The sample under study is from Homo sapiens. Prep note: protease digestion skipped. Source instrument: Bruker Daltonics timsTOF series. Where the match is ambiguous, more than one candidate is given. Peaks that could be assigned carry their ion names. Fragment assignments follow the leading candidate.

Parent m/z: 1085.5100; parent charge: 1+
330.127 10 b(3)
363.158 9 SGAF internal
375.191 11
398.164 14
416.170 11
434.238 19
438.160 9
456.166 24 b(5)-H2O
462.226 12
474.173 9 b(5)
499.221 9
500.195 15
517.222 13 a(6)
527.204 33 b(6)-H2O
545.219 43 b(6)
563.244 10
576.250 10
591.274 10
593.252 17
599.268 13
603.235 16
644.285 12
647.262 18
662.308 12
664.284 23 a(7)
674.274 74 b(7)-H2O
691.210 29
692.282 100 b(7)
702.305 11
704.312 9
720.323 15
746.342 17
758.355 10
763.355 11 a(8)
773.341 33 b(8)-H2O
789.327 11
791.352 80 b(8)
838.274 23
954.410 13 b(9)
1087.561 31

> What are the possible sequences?
1. EEASGAFVYL [0.99]

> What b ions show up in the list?
b3, b5, b6, b7, b8 and b9.

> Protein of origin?
Tyrosine-protein phosphatase non-receptor type 6 (PTPN6, P29350), residues 200 to 209.

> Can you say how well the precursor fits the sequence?
Compared with the calculated m/z (1085.5150), the error amounts to -4.6 ppm.

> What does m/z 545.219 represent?
mz=545.219; ion=b(6); description=the first 6 residues (EEASGA), charge 1+